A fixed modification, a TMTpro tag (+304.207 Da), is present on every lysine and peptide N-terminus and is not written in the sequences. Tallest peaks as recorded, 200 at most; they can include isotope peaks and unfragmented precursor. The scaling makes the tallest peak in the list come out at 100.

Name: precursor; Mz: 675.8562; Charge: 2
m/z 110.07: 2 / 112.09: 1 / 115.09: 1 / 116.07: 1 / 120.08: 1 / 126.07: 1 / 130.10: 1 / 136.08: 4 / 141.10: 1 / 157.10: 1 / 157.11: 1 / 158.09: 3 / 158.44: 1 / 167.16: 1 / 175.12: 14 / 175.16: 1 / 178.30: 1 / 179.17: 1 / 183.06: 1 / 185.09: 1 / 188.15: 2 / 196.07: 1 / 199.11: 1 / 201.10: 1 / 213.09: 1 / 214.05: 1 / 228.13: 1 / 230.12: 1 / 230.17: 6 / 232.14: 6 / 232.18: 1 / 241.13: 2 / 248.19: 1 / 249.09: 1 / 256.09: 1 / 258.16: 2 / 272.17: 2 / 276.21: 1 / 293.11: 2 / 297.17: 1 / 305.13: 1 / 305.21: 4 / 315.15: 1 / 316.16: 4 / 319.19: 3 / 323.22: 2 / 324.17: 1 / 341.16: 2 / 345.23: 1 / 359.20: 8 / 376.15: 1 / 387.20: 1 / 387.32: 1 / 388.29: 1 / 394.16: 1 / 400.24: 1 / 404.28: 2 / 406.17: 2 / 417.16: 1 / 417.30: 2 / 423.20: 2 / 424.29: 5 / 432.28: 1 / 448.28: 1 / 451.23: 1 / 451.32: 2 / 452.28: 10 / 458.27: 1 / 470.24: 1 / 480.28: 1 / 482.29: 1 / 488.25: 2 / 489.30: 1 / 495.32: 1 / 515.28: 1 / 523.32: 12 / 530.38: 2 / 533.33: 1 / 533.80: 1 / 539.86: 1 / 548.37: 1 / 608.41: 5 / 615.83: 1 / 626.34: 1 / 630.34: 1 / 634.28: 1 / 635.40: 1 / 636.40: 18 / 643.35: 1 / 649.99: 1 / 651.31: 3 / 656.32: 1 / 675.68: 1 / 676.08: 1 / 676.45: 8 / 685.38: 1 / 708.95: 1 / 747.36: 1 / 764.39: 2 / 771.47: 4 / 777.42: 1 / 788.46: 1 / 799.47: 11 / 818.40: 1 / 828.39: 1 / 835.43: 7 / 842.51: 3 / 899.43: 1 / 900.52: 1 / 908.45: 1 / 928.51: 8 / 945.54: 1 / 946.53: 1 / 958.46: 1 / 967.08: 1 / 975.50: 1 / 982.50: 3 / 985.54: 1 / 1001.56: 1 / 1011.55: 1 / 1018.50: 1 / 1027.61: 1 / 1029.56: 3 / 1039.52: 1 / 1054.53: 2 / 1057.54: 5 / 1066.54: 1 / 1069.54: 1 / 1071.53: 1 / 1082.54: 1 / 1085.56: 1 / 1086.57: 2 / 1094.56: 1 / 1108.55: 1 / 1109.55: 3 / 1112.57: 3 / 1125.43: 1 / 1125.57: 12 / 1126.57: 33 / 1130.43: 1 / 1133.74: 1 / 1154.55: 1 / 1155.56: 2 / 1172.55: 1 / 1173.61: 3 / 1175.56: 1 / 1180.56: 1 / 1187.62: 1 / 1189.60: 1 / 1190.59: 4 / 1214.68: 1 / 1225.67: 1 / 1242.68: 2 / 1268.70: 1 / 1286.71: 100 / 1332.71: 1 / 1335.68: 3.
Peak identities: y1 = 175.12; y3 = 423.20; y6 = 828.39; y7 = 899.43; b1 = 452.28; b2 = 523.32; b3 = 636.40; b4 = 799.47; b5 = 928.51; b6 = 1029.56; y1-H2O = 157.11; y1-NH3 = 158.09; y2-CH4SO = 258.16; y2-NH3 = 305.13; y3-CH4SO = 359.20; y3-NH3 = 406.17; y4-CH4SO = 488.25; y5-CH4SO = 651.31; y6-CH4SO = 764.39; y7-CH4SO = 835.43; b6-H2O = 1011.55; a1 = 424.29; a2 = 495.32; a3 = 608.41; a4 = 771.47; a5 = 900.52; a6 = 1001.56; internal YET-H2O = 376.15; internal YET = 394.16; imm R-NH3 = 112.09; imm F = 120.08; imm Y = 136.08; intact tag = 305.21
Potential peptides:
1. FAIYETM[+15.9949]R (99%)
Modifications: oxidation on M7
Mass error: +0.3 ppm
Explained intensity: 32%
Protein's organism: Mus musculus
Neutral mass: 1349.698 Da

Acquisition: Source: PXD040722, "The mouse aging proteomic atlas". Origin (species): Mus musculus. The proteins had been digested by trypsin. Data acquired on Orbitrap Fusion Lumos.